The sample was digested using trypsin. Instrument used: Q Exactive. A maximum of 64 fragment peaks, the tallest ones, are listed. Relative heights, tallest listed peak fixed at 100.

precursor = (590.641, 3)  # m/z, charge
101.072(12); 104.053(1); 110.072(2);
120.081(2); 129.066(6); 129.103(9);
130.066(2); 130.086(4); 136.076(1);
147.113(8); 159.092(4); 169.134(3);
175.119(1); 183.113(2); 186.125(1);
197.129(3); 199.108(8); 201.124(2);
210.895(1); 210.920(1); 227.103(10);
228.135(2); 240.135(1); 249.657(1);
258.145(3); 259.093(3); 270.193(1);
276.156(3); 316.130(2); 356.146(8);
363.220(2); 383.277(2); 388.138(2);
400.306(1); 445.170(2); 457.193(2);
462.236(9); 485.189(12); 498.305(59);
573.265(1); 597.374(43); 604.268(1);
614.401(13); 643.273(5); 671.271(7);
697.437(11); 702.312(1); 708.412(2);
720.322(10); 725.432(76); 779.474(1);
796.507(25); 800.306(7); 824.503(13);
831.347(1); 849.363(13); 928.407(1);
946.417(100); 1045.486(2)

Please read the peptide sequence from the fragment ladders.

The precursor is at m/z 590.641, its charge is 3+, and its neutral mass is 1768.901 Da.

y ladder, read from the C-terminal end, beginning with water plus a proton (19.018):
y1 147.113: +128.095 = K
y2 276.156: +129.043 = E
y3 462.236: +186.080 = W
y5 720.322: +258.086 = maybe E + E
y6 849.363: +129.041 = E
y7 946.417: +97.054 = P
y8 1045.486: +99.069 = V
From the last y ion to the intact peptide (MH+): 724.42 = a gap of unknown composition

Stepping through the b ions from the N-terminus, beginning from a proton (1.007):
b2 270.193: +269.186 = a gap (could be L/I + R, in either order)
b3 383.277: +113.084 = L/I
b4 498.305: +115.028 = D
b5 597.374: +99.069 = V
b6 725.432: +128.058 = Q
b7 824.503: +99.071 = V

Putting the steps together: [gap 269.186]LDVQVPE[gap 258.086]WEK. This is not a full sequence. Leu and Ile weigh the same, so both are written L.

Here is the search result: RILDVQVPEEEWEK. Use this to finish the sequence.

269.186: RI, 269.185 by calculation
258.086: EE, 258.085 by calculation
Peptide mass: 1768.900 Da (calculated).

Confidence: 99%
Peak identities: y1 +K (147.113) | y2 +E (276.156) | y3 +W (462.236) | y5 +EE (720.322) | y6 +E (849.363) | y7 +P (946.417) | y8 +V (1045.486) | b2 +RI (270.193) | b3 +L (383.277) | b4 +D (498.305) | b4^2 (249.657) | b5 +V (597.374) | b6 +Q (725.432) | b6^2 (363.220) | b7 +V (824.503) | y1-H2O (129.103) | y1-NH3 (130.086) | y2-H2O (258.145) | y2-NH3^2 (130.066) | y4-H2O (573.265) | y5-H2O (702.312) | y6-H2O (831.347) | y7-H2O (928.407) | b6-NH3 (708.412) | a6 (697.437) | a7 (796.507) | int VP-CO (169.134) | int VP (197.129) | int PE-CO (199.108) | int PE (227.103) | int VQ (228.135) | int EE (259.093) | int EW (316.130) | int PEE (356.146) | int EEE (388.138) | int EEW (445.170) | int PEEE (485.189) | int PEEEW (671.271) | int PEEEWE (800.306) | imm. Q (101.072) | imm. W (159.092)